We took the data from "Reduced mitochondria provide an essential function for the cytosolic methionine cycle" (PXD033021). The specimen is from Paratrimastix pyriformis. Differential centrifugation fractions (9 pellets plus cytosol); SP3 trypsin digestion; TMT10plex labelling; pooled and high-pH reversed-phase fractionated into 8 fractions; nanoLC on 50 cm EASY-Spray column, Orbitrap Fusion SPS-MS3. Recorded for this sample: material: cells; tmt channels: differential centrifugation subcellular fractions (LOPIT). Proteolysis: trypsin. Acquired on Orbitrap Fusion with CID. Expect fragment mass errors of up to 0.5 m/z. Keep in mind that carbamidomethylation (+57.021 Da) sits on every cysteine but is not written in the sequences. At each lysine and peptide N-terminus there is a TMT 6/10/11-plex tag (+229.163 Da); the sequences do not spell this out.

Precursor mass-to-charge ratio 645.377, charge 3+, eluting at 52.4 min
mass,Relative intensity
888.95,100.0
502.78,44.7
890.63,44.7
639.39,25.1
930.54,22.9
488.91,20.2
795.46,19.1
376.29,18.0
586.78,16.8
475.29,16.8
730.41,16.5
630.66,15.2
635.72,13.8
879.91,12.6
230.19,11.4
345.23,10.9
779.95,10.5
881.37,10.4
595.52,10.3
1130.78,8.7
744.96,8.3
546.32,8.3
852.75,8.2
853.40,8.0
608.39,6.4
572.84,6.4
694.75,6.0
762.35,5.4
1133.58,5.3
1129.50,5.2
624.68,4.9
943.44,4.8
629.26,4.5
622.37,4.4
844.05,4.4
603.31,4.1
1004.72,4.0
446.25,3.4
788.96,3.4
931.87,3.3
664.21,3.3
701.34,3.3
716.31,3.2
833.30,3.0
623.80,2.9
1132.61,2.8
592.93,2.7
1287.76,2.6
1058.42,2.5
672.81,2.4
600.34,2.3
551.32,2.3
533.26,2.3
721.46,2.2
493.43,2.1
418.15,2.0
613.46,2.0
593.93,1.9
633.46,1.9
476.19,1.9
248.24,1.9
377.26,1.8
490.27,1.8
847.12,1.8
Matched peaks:
ion	m/z
y(1)	376.29
y(2)	475.29
y(3)	546.32
y(5)	762.35
y(7)	930.54
y(9)^2+	701.34
y(10)^2+	744.96
y(11)^2+	795.46
b(1)	345.23
b(2)	446.25
b(3)	533.26
b(5)	1004.72
b(5)^2+	502.78
b(6)^2+	551.32
b(7)^2+	586.78
b(10)^2+	730.41
b(11)^2+	779.95
b(10)-H2O^2+	721.46
a(2)	418.15
precursor-H2O^3+	639.39
y(1) isotope	377.26
y(2) isotope	476.19
Call: DTSNKPADTAVK
P(correct): 0.99
Close rivals: none
Mods: only the fixed ones | Monoisotopic mass: 1933.1089 Da | Matched intensity: 40% | Residues the ladder does not order: N4-K5, D8-T9